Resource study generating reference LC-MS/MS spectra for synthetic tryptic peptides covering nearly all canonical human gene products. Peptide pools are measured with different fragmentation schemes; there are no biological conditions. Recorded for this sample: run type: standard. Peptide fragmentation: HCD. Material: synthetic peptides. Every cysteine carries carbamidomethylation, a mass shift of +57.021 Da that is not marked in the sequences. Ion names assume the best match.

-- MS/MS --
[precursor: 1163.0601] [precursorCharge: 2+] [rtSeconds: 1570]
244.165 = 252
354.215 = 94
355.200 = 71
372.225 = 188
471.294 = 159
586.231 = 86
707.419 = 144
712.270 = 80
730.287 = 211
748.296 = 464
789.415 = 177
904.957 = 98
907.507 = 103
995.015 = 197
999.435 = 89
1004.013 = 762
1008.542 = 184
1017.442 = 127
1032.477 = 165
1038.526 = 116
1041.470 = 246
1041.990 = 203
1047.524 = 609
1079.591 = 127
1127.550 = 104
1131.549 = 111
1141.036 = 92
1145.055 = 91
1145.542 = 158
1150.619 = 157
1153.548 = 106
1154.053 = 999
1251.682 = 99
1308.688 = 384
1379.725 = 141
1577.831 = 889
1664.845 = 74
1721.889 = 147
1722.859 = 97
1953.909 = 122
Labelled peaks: y2 +PK at 244.17, y3 +Q at 372.23, y4 +V at 471.29, y6 +HV at 707.42, y8 +AE at 907.51, y9 +T at 1008.54, y10 +A at 1079.59, y11 +A at 1150.62, y12 +T at 1251.68, y13 +G at 1308.69, y14 +A at 1379.73, y16 +PT at 1577.83, y16++ at 789.42, y17 +S at 1664.85, y18 +G at 1721.89, y19++ +S at 904.96, y21++ +PT at 1004.01, y22++ +S at 1047.52, y23++ +C at 1127.55, b8 at 748.30, b11 +PTA at 1017.44, b21 at 1953.91, b22++ +Q at 1041.47, y3-H2O at 354.22, y3-NH3 at 355.20, y21-H2O++ at 995.02, y22-H2O++ at 1038.53, b6-H2O at 586.23, b8-H2O at 730.29, b11-H2O at 999.44, b22-H2O++ at 1032.48, parent-H2O++ at 1154.05
Sequence: ACSPTSGSPTAGTAATAEHVVQPK 0.99
Modifications: only the fixed ones | Chemical formula: C96H157N29O36S | Monoisotopic mass: 2324.1067 Da | Error: -0.4 ppm | Explained intensity: 89% | Cleavages seen: 18 of 23 | Neutral mass: 2324.106 Da